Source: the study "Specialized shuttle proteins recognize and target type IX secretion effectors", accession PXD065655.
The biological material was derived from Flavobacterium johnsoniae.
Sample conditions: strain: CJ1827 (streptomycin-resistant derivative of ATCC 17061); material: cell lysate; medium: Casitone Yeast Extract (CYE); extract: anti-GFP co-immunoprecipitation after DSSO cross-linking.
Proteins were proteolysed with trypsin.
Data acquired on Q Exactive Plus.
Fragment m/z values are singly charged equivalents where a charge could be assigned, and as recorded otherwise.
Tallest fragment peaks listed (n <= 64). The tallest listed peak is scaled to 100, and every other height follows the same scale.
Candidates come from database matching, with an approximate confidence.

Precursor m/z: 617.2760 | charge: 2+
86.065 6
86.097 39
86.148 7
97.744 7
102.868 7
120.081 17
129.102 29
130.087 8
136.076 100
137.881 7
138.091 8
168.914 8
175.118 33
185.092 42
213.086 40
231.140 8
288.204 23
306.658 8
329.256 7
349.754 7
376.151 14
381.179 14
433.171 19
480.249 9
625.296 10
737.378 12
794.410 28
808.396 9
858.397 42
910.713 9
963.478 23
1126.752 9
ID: DPYGASYVM(ox)SK (confidence 0.99)
Calculated monoisotopic mass: 1232.5383 Da
Mass error: -0.7 ppm
Cleavages seen: 5 of 10
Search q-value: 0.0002
Protein match: Uncharacterized protein (Fjoh_3598, A5FDW3)
Organism: Flavobacterium johnsoniae
Residues the ladder does not order: D1-P2, A5-Y7, M9-K11
Interpreted peaks:
129.102,y1-18
130.087,y1-17
136.076,Y immonium
185.092,a2
213.086,b2
376.151,b3
381.179,y3
433.171,b4
480.249,y4
625.296,y5-18
737.378,y7-64
858.397,y8